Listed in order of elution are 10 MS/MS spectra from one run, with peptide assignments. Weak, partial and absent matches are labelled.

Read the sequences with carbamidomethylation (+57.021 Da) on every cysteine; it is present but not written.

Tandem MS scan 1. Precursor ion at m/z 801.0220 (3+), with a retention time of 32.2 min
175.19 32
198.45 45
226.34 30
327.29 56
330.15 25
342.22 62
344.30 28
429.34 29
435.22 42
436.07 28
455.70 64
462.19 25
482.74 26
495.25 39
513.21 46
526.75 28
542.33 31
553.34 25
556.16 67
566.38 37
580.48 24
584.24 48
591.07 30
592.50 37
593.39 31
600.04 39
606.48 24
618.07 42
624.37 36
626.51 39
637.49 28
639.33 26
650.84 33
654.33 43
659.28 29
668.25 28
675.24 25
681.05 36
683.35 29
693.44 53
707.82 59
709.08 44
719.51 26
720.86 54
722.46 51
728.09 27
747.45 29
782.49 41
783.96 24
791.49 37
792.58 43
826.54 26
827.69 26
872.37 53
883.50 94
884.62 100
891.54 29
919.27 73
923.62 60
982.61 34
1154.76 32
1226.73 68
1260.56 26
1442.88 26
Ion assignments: 175.19 y1, 584.24 y5, 683.35 y6, 883.50 y8, 982.61 y9, 1226.73 y11, 1442.88 y13, 872.37 y16(2+), 624.37 y18(3+), 659.28 b7, 330.15 b7(2+), 513.21 b5-H2O, 342.22 y6(2+) or b3-NH3
Peptide call: QDDATGAGQDSEN[Deamidated]EVSLVSGHQR, 0.85

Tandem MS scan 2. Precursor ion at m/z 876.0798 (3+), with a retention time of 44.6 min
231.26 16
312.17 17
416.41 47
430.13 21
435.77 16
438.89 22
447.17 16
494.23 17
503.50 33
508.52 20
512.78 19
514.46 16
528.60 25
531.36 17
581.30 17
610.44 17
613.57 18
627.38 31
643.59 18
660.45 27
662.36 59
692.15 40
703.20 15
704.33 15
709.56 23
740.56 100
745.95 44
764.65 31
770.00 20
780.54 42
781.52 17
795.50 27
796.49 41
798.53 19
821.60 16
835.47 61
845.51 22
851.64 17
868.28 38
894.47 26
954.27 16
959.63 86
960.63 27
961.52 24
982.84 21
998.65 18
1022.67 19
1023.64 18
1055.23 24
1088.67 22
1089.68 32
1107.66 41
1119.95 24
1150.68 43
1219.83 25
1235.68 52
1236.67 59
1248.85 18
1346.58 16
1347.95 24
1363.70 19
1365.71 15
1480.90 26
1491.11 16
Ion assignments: 416.41 y3, 531.36 y4, 660.45 y5, 845.51 y7, 959.63 y8, 1088.67 y9, 1235.68 y10, 1363.70 y11, 709.56 b6, 780.54 b7, 894.47 b8, 1022.67 b9, 1150.68 b10, 770.00 b13(2+), 514.46 y4-NH3, 312.17 b3-H2O, 781.52 b7 iso1, 960.63 y8 iso1
Peptide call: [Carbamyl]-GTQLHEANQQLQFENNAEDLQR, 0.40

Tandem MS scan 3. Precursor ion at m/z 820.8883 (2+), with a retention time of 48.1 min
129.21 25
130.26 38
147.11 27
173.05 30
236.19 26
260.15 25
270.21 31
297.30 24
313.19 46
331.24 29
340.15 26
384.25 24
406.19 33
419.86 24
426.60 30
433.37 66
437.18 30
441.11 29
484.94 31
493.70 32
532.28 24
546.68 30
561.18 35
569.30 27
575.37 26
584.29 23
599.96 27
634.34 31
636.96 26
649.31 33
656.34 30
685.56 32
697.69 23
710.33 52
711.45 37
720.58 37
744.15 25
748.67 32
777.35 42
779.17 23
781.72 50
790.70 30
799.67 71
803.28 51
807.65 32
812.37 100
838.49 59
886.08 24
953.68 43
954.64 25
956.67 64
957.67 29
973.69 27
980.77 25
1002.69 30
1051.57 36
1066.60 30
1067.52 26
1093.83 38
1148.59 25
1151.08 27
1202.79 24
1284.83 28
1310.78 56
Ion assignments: 147.11 y1, 260.15 y2, 710.33 y6, 838.49 y7, 419.86 y7(2+), 953.68 y8, 1066.60 y9, 1310.78 y11, 720.58 y12(2+), 575.37 b5, 803.28 b7, 129.21 y1-H2O, 313.19 b3-H2O or y3-H2O, 331.24 b3 or y3, 812.37 p-H2O(2+), 954.64 y8 iso1
Peptide call: [Carbamyl]-GTEDELDKYSEALK, 0.70

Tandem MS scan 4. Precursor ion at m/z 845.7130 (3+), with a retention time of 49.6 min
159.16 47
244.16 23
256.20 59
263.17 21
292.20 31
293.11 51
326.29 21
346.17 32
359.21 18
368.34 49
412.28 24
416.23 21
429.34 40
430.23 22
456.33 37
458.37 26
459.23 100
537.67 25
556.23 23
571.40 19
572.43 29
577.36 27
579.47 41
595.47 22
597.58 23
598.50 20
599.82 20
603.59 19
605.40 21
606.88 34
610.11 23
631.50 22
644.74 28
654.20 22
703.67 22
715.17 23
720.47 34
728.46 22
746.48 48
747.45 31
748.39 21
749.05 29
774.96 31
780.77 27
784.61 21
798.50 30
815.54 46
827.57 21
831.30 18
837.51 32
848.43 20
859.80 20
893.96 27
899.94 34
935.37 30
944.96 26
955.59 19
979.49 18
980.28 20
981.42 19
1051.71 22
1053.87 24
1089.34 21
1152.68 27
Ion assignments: 429.34 y4, 955.59 y8, 831.30 y14(2+), 899.94 y15(2+), 1089.34 y19(2+), 359.21 b2, 416.23 b3, 579.47 b4, 859.80 b14(2+), 980.28 b16(2+), 654.20 b16(3+), 1053.87 b17(2+), 412.28 y4-NH3, 159.16 immonium W
Peptide call: [Carbamyl]-EWGYASHNGPDHWHELFPNAK, 0.90

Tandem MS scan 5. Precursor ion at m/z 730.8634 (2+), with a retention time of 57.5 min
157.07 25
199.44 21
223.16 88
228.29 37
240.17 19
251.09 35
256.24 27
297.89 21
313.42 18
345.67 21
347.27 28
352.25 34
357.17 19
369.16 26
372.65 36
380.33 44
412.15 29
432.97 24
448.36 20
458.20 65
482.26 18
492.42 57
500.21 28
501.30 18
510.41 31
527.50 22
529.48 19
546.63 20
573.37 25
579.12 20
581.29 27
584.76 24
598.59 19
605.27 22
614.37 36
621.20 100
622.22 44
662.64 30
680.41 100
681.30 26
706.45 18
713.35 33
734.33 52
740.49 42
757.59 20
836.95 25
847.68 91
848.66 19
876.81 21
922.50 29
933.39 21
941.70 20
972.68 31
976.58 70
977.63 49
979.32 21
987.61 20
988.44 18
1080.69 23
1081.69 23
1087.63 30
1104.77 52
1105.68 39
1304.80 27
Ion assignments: 492.42 y4, 621.20 y5, 734.33 y6, 847.68 y7, 976.58 y8, 1104.77 y9, 1304.80 y11, 157.07 b1, 228.29 b2, 357.17 b3, 614.37 b5, 1087.63 y9-NH3, 622.22 y5 iso1, 848.66 y7 iso1, 977.63 y8 iso1, 1105.68 y9 iso1
Peptide call: [Carbamyl]-LAEQELIETSER, 0.85

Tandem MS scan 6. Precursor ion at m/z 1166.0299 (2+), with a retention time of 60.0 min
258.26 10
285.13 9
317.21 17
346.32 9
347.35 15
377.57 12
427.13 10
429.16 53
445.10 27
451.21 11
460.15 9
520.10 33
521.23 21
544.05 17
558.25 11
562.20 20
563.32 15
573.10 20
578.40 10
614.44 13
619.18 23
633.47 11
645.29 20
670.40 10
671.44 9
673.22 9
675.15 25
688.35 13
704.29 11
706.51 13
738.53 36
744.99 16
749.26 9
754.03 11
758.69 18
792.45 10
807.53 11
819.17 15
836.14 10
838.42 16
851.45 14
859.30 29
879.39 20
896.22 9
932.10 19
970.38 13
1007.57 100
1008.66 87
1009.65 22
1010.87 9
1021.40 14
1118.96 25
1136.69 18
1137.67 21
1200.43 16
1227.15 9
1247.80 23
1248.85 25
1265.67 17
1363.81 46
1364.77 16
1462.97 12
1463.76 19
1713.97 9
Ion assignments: 347.35 y3, 738.53 y6, 1007.57 y9, 1136.69 y10, 1363.81 y12, 1462.97 y13, 520.10 b5, 619.18 b6, 706.51 b7, 285.13 b3-H2O, 445.10 b4-H2O, 688.35 b7-H2O, 851.45 b8-H2O, 1364.77 y12 iso1
Peptide call: [Carbamyl]-DGSCGVSYVVQEPGDYEVSIK, 0.35

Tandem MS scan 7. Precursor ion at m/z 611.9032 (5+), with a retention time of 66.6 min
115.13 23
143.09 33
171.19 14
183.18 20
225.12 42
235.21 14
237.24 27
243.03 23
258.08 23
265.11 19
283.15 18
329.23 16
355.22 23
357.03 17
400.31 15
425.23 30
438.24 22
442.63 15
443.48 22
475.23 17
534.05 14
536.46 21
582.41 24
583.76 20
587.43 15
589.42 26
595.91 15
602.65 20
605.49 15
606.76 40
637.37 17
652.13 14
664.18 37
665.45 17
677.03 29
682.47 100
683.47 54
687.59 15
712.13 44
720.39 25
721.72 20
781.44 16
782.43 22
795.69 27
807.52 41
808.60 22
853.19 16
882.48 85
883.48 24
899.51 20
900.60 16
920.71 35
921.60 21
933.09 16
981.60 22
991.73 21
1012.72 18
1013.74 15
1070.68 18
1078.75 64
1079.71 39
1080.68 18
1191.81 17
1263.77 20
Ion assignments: nothing assigned
Peptide call: none found

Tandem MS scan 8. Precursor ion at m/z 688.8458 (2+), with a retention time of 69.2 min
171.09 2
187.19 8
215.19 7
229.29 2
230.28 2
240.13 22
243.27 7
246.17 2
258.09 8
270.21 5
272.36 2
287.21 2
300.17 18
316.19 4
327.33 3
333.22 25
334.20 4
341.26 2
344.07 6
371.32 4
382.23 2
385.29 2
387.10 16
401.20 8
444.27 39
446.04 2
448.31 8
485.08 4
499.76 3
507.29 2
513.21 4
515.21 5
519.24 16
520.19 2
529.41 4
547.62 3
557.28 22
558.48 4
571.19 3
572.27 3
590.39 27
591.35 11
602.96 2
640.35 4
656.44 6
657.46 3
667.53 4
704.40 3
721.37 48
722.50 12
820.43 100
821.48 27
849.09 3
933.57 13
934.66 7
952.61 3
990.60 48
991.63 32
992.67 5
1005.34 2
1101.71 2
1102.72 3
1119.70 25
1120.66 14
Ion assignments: 246.17 y2, 333.22 y3, 448.31 y4, 519.24 y5, 590.39 y6, 721.37 y7, 820.43 y8, 933.57 y9, 990.60 y10, 1119.70 y11, 258.09 b2, 387.10 b3, 444.27 b4, 557.28 b5, 656.44 b6, 316.19 y3-NH3, 704.40 y7-NH3, 1101.71 y11-H2O, 240.13 b2-H2O, 529.41 a5, 520.19 y5 iso1, 558.48 b5 iso1, 591.35 y6 iso1, 722.50 y7 iso1, 821.48 y8 iso1, 934.66 y9 iso1, 991.63 y10 iso1, 1120.66 y11 iso1
Peptide call: [Carbamyl]-TIEGIVMAADSAR, 0.90

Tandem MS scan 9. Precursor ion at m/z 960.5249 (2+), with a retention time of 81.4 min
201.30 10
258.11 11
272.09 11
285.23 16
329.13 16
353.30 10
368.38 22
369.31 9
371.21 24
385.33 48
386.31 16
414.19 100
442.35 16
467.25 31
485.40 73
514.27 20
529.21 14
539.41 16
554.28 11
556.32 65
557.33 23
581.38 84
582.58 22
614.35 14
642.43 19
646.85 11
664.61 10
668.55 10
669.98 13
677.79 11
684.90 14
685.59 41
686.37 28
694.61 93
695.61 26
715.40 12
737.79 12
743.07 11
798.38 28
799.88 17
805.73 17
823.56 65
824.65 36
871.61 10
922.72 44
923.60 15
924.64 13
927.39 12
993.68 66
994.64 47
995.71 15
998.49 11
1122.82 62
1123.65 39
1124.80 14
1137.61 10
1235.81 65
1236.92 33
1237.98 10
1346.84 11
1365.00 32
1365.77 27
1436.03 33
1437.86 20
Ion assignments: 385.33 y3, 581.38 y5, 694.61 y6, 823.56 y7, 922.72 y8, 993.68 y9, 1122.82 y10, 1235.81 y11, 1365.00 y12, 1436.03 y13, 285.23 b2, 414.19 b3, 485.40 b4, 556.32 b5, 685.59 b6, 798.38 b7, 927.39 b8, 998.49 b9, 368.38 y3-NH3, 1346.84 y12-H2O, 467.25 b4-H2O, 539.41 b5-NH3, 668.55 b6-NH3, 557.33 b5 iso1, 695.61 y6 iso1, 824.65 y7 iso1, 923.60 y8 iso1, 994.64 y9 iso1, 1123.65 y10 iso1, 1236.92 y11 iso1
Peptide call: [Carbamyl]-LQEAAELEAVELPVPIR, 0.85

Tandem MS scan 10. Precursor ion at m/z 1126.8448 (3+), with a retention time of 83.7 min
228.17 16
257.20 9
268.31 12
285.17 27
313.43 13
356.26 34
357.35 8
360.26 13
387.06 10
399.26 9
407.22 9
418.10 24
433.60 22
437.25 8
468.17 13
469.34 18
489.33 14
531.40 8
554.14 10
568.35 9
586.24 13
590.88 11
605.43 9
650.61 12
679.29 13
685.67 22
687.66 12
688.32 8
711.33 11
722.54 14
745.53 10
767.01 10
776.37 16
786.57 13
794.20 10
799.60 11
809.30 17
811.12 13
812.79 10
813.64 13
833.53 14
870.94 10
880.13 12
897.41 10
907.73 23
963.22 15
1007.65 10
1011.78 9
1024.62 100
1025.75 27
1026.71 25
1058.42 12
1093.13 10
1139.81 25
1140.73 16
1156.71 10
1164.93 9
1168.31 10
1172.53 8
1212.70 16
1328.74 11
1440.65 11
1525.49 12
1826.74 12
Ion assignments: 360.26 y3, 489.33 y4, 1024.62 y9, 1826.74 y15, 228.17 b2, 285.17 b3, 356.26 b4, 469.34 b5, 568.35 b6, 257.20 a3, 357.35 b4 iso1, 1025.75 y9 iso1
Peptide call: [Carbamyl]-ALGALVDNCAPGLCPDWEAWDPNQPVENAR, 0.40

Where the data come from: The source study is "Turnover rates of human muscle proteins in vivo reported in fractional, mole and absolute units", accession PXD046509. Taxonomy: Homo sapiens. Three physically active volunteers drank deuterium oxide daily for 12 days, with vastus lateralis biopsies taken on days 8 and 12. Label-free proteomics measured protein abundance and fractional turnover from peptide mass isotopomer changes, to compare turnover in fractional, molar and absolute units. Recorded for this sample: material: vastus lateralis muscle; clinical group: healthy, physically active; treatment: daily deuterium oxide (D2O) intake; time: day 8 of D2O intake. Digestion was done with trypsin. Spectra from Q Exactive HF, fragmentation method HCD. Low-resolution MS/MS; allow 0.5 m/z on fragment masses.